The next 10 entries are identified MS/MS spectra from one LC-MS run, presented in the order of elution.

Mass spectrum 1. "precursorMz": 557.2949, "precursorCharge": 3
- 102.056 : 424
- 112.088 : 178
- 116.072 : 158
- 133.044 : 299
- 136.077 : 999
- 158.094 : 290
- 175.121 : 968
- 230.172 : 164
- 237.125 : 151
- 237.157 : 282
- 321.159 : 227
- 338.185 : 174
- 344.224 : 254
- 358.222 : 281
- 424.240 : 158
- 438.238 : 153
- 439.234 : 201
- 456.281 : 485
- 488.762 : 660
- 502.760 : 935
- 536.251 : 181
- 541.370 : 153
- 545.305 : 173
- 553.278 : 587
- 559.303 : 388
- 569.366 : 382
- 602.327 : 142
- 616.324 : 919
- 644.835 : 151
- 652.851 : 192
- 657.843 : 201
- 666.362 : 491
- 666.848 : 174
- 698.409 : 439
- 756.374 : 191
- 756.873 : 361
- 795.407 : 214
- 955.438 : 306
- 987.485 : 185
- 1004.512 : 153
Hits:
* [TMT6plex]-SRLEC[Carbamidomethyl]EINTYR: 0.99
Explained intensity: 80%
Bonds covered: 8 of 10
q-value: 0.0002
Neutral mass: 1668.863 Da
Fragment annotation: imm(E) = 102.056, imm(R-NH3) = 112.088, imm(C(cam)) = 133.044, imm(Y) = 136.077, y1-NH3 = 158.094, y1 = 175.121, cleaved tag = 230.172, b2 2+ = 237.157, y2-NH3 = 321.159, y2 = 338.185, b4 2+ = 358.222, b5 2+ = 438.238, y3 = 439.234, b2-NH3 = 456.281, b6 2+ = 502.760, y4-NH3 = 536.251, y4 = 553.278, b7 2+ = 559.303, b3-NH3 = 569.366, b8 2+ = 616.324, b9-H2O 2+ = 657.843, y5 = 666.362, b9 2+ = 666.848, b4-NH3 = 698.409, y6 = 795.407, y7 = 955.438, b6-NH3 = 987.485, b6 = 1004.512

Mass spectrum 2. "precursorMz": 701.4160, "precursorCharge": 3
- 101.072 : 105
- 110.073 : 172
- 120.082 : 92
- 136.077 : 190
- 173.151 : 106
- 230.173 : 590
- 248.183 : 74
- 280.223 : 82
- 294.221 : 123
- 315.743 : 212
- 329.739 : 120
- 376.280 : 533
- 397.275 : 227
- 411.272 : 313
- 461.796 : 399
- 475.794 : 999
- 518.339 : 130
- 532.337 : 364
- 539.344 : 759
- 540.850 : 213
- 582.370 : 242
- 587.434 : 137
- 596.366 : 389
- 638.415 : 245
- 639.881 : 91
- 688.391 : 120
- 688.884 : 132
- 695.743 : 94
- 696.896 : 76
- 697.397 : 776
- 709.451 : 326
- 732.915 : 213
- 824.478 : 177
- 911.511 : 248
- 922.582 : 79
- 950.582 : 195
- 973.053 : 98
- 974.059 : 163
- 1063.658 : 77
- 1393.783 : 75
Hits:
* [TMT6plex]-K[TMT6plex]AYELQSDAVYK[TMT6plex]: 0.99
Explained intensity: 77%
Bonds covered: 11 of 11
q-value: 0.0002
Neutral mass: 2101.226 Da
Fragment annotation: imm(Q) = 101.072, imm(Y) = 136.077, cleaved tag = 230.173, b1 2+ = 294.221, b2 2+ = 329.739, y1 = 376.280, b3 2+ = 411.272, b4 2+ = 475.794, b5 2+ = 532.337, y2 = 539.344, b1 = 587.434, b6 2+ = 596.366, y3 = 638.415, b7 2+ = 639.881, b8-H2O 2+ = 688.391, b8-NH3 2+ = 688.884, prec-NH3 3+ = 695.743, b8 2+ = 697.397, y4 = 709.451, b9 2+ = 732.915, y5 = 824.478, y6 = 911.511, a4 = 922.582, b4 = 950.582, b5 = 1063.658, b8 = 1393.783

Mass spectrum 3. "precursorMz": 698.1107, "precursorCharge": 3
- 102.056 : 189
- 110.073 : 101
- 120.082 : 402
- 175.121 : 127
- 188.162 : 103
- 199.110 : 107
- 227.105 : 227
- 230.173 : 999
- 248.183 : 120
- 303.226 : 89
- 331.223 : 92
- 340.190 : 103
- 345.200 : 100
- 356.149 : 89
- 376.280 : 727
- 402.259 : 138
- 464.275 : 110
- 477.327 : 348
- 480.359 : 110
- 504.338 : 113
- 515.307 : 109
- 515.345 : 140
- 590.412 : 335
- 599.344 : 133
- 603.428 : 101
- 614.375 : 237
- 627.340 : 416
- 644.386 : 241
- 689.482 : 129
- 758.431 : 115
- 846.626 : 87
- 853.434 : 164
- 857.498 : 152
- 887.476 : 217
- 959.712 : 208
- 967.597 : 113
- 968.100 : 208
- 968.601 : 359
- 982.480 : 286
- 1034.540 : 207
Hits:
* [TMT6plex]-TALENEFVLLK[TMT6plex]K[TMT6plex]: 0.99
Explained intensity: 49%
Bonds covered: 10 of 11
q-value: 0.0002
Neutral mass: 2091.310 Da
Fragment annotation: imm(E) = 102.056, imm(F) = 120.082, cleaved tag = 230.173, a1 = 303.226, b1 = 331.223, y1 = 376.280, b2 = 402.259, y4 2+ = 480.359, b3 = 515.345, y6 2+ = 603.428, b4 = 644.386, b5 = 758.431, y3 = 846.626, b6 = 887.476, y4 = 959.712, b7 = 1034.540
Apparently also in the isolation window: [TMT6plex]-SFYPEEVSSM[Oxidation]VLTK[TMT6plex] (3+, m/z 697.71): b2 = 464.275, y2 = 477.327, y3 = 590.412, b3 = 627.340, y4 = 689.482, b5 = 853.434, b6 = 982.480

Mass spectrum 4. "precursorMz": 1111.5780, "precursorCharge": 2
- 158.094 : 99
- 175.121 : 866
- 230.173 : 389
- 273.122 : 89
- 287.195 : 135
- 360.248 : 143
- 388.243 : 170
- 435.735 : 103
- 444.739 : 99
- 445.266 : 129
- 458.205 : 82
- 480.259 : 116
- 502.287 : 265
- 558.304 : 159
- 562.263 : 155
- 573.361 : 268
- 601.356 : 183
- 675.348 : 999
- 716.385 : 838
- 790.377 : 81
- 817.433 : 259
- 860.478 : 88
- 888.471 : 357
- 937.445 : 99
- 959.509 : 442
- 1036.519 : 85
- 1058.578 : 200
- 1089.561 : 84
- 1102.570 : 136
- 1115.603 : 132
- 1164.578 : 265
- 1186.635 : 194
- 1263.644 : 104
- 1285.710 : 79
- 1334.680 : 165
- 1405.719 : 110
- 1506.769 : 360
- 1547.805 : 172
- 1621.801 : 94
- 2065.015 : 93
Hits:
* [TMT6plex]-GTGGVDTAAVGAVFDISNADR: 0.99
Explained intensity: 93%
Bonds covered: 17 of 20
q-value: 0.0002
Neutral mass: 2221.141 Da
Fragment annotation: y1-NH3 = 158.094, y1 = 175.121, cleaved tag = 230.173, y2-NH3 = 273.122, b1 = 287.195, a2 = 360.248, b2 = 388.243, b3 = 445.266, y4-NH3 = 458.205, b4 = 502.287, y5 = 562.263, a5 = 573.361, b5 = 601.356, y6 = 675.348, b6 = 716.385, y7 = 790.377, b7 = 817.433, a8 = 860.478, b8 = 888.471, y8 = 937.445, b9 = 959.509, y9 = 1036.519, b10 = 1058.578, prec-H2O 2+ = 1102.570, b11 = 1115.603, y11 = 1164.578, b12 = 1186.635, y12 = 1263.644, b13 = 1285.710, y13 = 1334.680, y14 = 1405.719, y15 = 1506.769, b15 = 1547.805, y16 = 1621.801

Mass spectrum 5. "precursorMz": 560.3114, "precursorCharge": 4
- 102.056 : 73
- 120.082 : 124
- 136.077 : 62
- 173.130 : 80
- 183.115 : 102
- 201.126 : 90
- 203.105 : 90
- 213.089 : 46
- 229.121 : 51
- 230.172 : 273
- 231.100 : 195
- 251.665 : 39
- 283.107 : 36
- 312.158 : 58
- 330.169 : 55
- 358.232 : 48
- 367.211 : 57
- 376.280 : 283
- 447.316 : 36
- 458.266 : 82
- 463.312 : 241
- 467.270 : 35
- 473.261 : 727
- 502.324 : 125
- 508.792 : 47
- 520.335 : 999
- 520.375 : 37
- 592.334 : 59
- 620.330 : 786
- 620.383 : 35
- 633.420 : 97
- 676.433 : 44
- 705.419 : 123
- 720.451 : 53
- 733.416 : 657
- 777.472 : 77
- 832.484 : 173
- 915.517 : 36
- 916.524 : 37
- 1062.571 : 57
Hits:
* [TMT6plex]-GADFLVTEVENGGSLGSK[TMT6plex]: 0.99
Explained intensity: 93%
Bonds covered: 12 of 17
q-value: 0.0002
Neutral mass: 2237.216 Da
Fragment annotation: imm(E) = 102.056, imm(F) = 120.082, VT-CO internal = 173.130, VT-H2O internal = 183.115, VT internal = 201.126, TE-CO internal = 203.105, TE-H2O internal = 213.089, EV internal = 229.121, cleaved tag = 230.172, TE internal = 231.100, y3-H2O 2+ = 251.665, VTE-H2O internal = 312.158, VTE internal = 330.169, b2 = 358.232, y1 = 376.280, y2 = 463.312, b3 = 473.261, y3-H2O = 502.324, y3 = 520.335, a4 = 592.334, b4 = 620.330, y4 = 633.420, a5 = 705.419, y5 = 720.451, b5 = 733.416, y6 = 777.472, b6 = 832.484, b7-H2O = 915.517, b7-H2O 13C = 916.524, b8 = 1062.571

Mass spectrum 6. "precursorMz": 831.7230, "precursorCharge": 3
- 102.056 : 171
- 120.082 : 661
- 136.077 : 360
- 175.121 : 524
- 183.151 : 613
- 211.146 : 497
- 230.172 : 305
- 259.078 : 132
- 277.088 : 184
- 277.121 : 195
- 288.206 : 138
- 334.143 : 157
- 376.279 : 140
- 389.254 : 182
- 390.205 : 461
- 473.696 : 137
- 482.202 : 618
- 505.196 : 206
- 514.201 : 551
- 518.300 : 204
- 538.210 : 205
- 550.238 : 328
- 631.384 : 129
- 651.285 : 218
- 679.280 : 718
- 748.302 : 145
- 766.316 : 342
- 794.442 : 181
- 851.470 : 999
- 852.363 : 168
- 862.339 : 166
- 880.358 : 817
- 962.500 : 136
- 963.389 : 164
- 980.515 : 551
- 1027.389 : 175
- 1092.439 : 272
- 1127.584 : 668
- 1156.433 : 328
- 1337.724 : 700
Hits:
* [TMT6plex]-C[Carbamidomethyl]C[Carbamidomethyl]ESNM[Oxidation]EPLFEGYIETLR: 0.99
Explained intensity: 87%
Bonds covered: 16 of 17
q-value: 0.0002
Neutral mass: 2492.147 Da
Fragment annotation: imm(E) = 102.056, imm(F) = 120.082, imm(Y) = 136.077, y1 = 175.121, PL-CO internal = 183.151, PL internal = 211.146, cleaved tag = 230.172, M[Oxidation]E-H2O internal = 259.078, M[Oxidation]E internal = 277.088, FE internal = 277.121, y2 = 288.206, FEG internal = 334.143, y3 = 389.254, b1 = 390.205, y4 = 518.300, b2 = 550.238, y5 = 631.384, a3 = 651.285, b3 = 679.280, b4-H2O = 748.302, b4 = 766.316, y6 = 794.442, y7 = 851.470, a5 = 852.363, b5-H2O = 862.339, b5 = 880.358, y8-H2O = 962.500, b6-CH4SO = 963.389, y8 = 980.515, b6 = 1027.389, b7-CH4SO = 1092.439, y9 = 1127.584, b7 = 1156.433, y11 = 1337.724

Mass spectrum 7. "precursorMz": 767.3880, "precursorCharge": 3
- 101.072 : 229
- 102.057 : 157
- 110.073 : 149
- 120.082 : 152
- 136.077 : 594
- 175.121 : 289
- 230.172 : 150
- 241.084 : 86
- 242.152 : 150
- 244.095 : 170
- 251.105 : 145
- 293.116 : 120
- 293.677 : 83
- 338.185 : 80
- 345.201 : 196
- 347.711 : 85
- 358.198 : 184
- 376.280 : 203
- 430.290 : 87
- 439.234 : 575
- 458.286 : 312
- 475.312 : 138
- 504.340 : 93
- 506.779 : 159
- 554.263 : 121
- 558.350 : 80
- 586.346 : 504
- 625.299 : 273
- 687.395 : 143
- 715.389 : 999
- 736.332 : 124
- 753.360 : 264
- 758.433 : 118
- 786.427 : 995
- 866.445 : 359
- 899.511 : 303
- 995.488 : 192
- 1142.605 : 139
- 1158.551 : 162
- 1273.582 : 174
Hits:
* [TMT6plex]-DLQEALQDYELQADTYR: 0.99
Explained intensity: 85%
Bonds covered: 16 of 16
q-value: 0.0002
Neutral mass: 2299.142 Da
Fragment annotation: imm(Q) = 101.072, imm(E) = 102.057, imm(Y) = 136.077, y1 = 175.121, cleaved tag = 230.172, LQ internal = 242.152, QD internal = 244.095, YE internal = 293.116, y2 = 338.185, b1 = 345.201, a2 = 430.290, y3 = 439.234, b2 = 458.286, y4 = 554.263, a3 = 558.350, b3 = 586.346, y5 = 625.299, a4 = 687.395, b4 = 715.389, y6-NH3 = 736.332, y6 = 753.360, a5 = 758.433, b5 = 786.427, y7 = 866.445, b6 = 899.511, y8 = 995.488, b8 = 1142.605, y9 = 1158.551, y10 = 1273.582

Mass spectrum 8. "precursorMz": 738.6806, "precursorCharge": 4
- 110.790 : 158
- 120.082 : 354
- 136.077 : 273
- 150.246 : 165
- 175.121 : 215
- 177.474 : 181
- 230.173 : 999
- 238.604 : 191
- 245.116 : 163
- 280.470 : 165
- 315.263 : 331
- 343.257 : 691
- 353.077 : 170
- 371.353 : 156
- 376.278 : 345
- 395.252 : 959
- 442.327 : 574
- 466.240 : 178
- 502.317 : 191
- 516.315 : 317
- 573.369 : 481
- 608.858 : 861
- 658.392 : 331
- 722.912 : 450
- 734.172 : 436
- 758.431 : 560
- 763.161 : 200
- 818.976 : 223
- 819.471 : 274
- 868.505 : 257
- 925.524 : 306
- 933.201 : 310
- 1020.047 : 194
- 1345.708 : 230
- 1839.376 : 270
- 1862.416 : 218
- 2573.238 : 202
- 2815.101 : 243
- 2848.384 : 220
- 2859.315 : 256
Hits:
* [TMT6plex]-K[TMT6plex]SDLEANVEALVEESSFLK[TMT6plex]R: 0.90
Explained intensity: 45%
Bonds covered: 8 of 19
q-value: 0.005
Neutral mass: 2950.693 Da
Fragment annotation: imm(F) = 120.082, y1 = 175.121, cleaved tag = 230.173, b3 2+ = 395.252, b5 2+ = 516.315, b7 2+ = 608.858, b8 2+ = 658.392, b9 2+ = 722.912, prec-H2O 4+ = 734.172, b10 2+ = 758.431, y13 2+ = 868.505, y14 2+ = 925.524

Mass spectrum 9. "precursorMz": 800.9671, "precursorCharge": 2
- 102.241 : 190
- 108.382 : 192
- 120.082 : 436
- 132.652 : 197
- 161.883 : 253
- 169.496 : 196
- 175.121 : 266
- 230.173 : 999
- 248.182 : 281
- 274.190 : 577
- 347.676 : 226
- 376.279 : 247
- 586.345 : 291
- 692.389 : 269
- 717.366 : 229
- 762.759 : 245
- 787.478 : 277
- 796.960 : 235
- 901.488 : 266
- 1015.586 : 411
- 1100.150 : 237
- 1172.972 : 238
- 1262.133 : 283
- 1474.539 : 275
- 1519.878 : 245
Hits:
* [TMT6plex]-QLDLDSILAEVR: 0.90
Explained intensity: 41%
Bonds covered: 5 of 11
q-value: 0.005
Neutral mass: 1599.920 Da
Fragment annotation: y1 = 175.121, cleaved tag = 230.173, y2 = 274.190, b3 = 586.345, y7 = 787.478, b6 = 901.488, y9 = 1015.586

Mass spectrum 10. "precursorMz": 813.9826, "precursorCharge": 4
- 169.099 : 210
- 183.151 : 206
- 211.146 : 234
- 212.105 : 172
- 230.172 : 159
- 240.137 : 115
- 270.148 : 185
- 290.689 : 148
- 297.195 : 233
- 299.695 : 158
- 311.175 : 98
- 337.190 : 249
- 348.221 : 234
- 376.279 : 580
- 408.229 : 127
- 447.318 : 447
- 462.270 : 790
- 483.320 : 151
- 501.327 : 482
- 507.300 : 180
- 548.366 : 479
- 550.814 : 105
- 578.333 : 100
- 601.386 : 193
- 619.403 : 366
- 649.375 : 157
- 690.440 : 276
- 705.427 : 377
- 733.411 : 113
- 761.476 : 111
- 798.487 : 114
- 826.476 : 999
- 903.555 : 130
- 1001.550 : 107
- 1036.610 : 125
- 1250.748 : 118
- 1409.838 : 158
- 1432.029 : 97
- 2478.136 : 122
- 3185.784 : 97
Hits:
* [TMT6plex]-AVTPPMPLLTPATPGGLPPAAAVAAAAATAK[TMT6plex]: 0.90
Explained intensity: 71%
Bonds covered: 12 of 30
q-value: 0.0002
Neutral mass: 3251.901 Da
Fragment annotation: PA internal = 169.099, PL-CO internal = 183.151, PL internal = 211.146, PGG internal = 212.105, cleaved tag = 230.172, PAA internal = 240.137, TPA internal = 270.148, PAAA internal = 311.175, PPAA internal = 337.190, y1 = 376.279, PPAAA internal = 408.229, y2 = 447.318, b3-H2O = 483.320, b3 = 501.327, PPAAAV internal = 507.300, y3 = 548.366, y4 = 619.403, y5 = 690.440, y14 2+ = 705.427, y6 = 761.476, b6 = 826.476, y8 = 903.555, b8 = 1036.610, b10 = 1250.748, y14 = 1409.838

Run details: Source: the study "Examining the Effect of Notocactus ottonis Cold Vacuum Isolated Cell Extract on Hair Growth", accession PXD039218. Topical application of a cactus (Notocactus ottonis) cell extract, minoxidil (positive control) or vehicle was tested for hair growth in mice. Back skin was sampled at 1, 2 and 3 weeks for TMT-based proteomics. Recorded for this sample: organism: Mus musculus; material: skin; treatment: vehicle (propylene glycol, ethanol, water); time: 1 week; fraction: 4. The digesting enzyme was trypsin. MS/MS on Q Exactive, fragmentation by HCD.